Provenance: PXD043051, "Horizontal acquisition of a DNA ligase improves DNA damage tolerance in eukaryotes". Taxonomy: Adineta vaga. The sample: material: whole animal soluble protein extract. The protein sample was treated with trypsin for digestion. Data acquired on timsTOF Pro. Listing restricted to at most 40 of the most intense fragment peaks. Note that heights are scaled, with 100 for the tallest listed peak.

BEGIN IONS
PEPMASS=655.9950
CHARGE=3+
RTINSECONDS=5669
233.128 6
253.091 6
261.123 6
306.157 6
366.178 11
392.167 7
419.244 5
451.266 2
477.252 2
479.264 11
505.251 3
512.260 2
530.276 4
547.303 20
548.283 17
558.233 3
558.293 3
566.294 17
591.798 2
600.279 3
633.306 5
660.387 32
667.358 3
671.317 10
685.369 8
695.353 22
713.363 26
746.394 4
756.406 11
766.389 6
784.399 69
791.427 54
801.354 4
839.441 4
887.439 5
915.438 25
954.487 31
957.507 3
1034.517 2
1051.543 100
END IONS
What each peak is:
m/z 233.13: int. PY-CO
m/z 253.09: b_2+
m/z 261.12: int. PY
m/z 306.16: y_2+
m/z 366.18: b_3+
m/z 392.17: int. MPY
m/z 419.24: y_3+
m/z 451.27: a_4+
m/z 479.26: b_4+
m/z 505.25: int. PYMI
m/z 530.28: y_4-NH3+
m/z 547.30: y_4+
m/z 548.28: b_5-H2O+
m/z 566.29: b_5+
m/z 591.80: y_9++
m/z 633.31: int. PYMIQ
m/z 660.39: y_5+
m/z 685.37: a_6+
m/z 695.35: b_6-H2O+
m/z 713.36: b_6+
m/z 746.39: int. PYMIQI
m/z 756.41: a_7+
m/z 766.39: b_7-H2O+
m/z 784.40: b_7+
m/z 791.43: y_6+
m/z 887.44: b_15-H2O++
m/z 915.44: b_8+
m/z 954.49: y_7+
m/z 1034.52: y_8-NH3+
m/z 1051.54: y_8+
ID: HDIISFAMPYMIQIMR - 99%
Formula: C89H140N22O22S3; Error: -2.2 ppm; Share of listed intensity explained: 93%; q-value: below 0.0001; Neutral mass: 1964.963 Da